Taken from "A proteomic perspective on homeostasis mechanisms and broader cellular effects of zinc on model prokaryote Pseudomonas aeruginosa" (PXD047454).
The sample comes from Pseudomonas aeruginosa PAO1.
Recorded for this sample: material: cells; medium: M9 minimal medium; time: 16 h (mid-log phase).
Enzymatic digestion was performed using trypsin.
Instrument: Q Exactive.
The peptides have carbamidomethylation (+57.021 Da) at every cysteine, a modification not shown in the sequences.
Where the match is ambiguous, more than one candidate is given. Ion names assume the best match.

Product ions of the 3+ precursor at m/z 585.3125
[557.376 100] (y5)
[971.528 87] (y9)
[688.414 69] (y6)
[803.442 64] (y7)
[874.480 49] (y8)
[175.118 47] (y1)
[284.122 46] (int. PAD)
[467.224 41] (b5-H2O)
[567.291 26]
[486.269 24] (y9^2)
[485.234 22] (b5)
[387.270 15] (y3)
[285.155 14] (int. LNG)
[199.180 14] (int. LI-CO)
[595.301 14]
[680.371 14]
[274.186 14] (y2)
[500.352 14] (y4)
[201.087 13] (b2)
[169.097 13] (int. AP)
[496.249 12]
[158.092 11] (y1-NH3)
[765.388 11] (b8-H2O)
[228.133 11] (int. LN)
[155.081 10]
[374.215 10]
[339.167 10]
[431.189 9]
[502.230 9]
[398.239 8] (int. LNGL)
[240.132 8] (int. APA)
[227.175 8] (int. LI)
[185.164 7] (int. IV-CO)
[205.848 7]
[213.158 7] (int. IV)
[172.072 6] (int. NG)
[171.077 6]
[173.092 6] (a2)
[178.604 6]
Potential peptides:
#1 EALNGLNAPADMGLIVR [99%]
Formula: C75H128N22O24S
Intensity explained: 85%
Bond coverage: 11 of 16
Protein match: Ribonuclease E (rne, Q9HZM8)
Taxon: Pseudomonas aeruginosa
Measured neutral mass: 1752.916 Da
Order taken from the database: E1-A2, L3-G5, L6-A8